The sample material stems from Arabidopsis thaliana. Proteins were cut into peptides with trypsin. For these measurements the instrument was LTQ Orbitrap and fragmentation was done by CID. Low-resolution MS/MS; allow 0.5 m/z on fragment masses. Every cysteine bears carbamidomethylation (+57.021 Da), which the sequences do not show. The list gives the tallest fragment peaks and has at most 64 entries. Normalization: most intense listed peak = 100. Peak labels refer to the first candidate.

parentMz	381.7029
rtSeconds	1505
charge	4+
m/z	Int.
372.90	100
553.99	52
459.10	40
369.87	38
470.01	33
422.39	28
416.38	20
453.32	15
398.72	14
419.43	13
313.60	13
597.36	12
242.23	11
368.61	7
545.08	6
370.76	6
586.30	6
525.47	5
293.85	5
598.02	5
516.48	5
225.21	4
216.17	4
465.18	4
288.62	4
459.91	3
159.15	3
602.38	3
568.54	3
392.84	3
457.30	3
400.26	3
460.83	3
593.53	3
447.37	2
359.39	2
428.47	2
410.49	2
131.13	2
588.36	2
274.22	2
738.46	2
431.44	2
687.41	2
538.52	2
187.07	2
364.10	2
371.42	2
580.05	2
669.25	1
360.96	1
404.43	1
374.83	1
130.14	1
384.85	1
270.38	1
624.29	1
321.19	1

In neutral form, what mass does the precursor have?
By the relation M = (m/z − 1.00728) × 4, M is 1522.782 Da.

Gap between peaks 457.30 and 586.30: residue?
That is a gap of 129.00, so it matches glutamate (E) (residue mass 129.04).

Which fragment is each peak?
216.17: y3++, 419.43: y7++, 470.01: y8++, 313.60: y8+++, 242.23: b2, 400.26: b4, 457.30: b5, 586.30: b6, 422.39: b9++, 553.99: y10-H2O++, 597.36: y11-H2O++, 398.72: y11-H2O+++, 225.21: b2-NH3, 369.87: y6++ or y10-H2O+++

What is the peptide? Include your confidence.
  IQASGETVGLHHFK [confident]

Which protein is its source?
Phototropin-2 (PHOT2, P93025), residues 565 to 578 (other genes whose proteins hold it: 1).

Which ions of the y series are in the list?
y3, y7 and y8.

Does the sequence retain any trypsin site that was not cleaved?
None.

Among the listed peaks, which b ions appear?
b2, b4, b5, b6 and b9.